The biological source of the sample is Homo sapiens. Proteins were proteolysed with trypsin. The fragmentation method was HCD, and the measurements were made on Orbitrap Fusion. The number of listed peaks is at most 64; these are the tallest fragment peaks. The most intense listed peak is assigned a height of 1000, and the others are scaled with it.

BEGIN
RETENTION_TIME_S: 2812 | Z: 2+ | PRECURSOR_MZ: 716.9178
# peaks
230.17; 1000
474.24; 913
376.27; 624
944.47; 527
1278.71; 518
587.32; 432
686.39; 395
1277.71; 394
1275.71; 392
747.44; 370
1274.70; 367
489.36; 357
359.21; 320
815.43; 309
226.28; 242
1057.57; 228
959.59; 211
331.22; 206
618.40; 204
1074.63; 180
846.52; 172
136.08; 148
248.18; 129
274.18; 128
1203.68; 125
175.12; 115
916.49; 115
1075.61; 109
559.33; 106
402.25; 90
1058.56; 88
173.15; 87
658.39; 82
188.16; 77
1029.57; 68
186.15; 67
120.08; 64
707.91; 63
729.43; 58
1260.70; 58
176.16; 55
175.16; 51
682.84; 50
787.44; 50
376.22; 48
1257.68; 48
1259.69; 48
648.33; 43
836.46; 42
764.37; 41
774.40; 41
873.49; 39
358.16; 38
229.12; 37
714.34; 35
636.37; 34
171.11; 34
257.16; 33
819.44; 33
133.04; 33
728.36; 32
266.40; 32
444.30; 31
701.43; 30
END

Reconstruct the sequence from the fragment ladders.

In neutral form, the 2+ precursor at m/z 716.9178 has a mass of 1431.821 Da.

Beginning at water plus a proton (19.018), read the y ions from the C-terminus:
y1 376.27: +357.25 = K(+229.16)
y2 489.36: +113.09 = L/I
y3 618.40: +129.04 = E
y4 747.44: +129.04 = E
y5 846.52: +99.08 = V
y6 959.59: +113.07 = L/I
y7 1074.63: +115.04 = D
Spacing between the final y ion and MH+: 358.20 = E with the terminal +229.16

b series, reading in from the N-terminus, initial value a proton (1.007):
b1 359.21: +358.20 = E with the terminal +229.16
b2 474.24: +115.03 = D
b3 587.32: +113.08 = L/I
b4 686.39: +99.07 = V
b5 815.43: +129.04 = E
b6 944.47: +129.04 = E
Step from the final b ion to the whole peptide (MH+ - H2O): 470.35 = a mass that would fit K(+229.16) + L/I

The peptide matched here is (+229.16)-EDLVEEIK(+229.16); its mass is calculated as 1431.823 Da. The mass differences alone cannot distinguish L from I.

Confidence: very high
Marked peaks: 376.27 y(1) +K(+229.16), 489.36 y(2) +I, 618.40 y(3) +E, 747.44 y(4) +E, 846.52 y(5) +V, 959.59 y(6) +L, 1074.63 y(7) +D, 359.21 b(1) +(+229.16)-E, 474.24 b(2) +D, 587.32 b(3) +L, 686.39 b(4) +V, 815.43 b(5) +E, 944.47 b(6) +E, 729.43 y(4)-H2O, 331.22 a(1), 559.33 a(3), 658.39 a(4), 787.44 a(5), 707.91 prec-H2O 2+, 229.12 int(DL), 358.16 int(VEE), 230.17 tag ion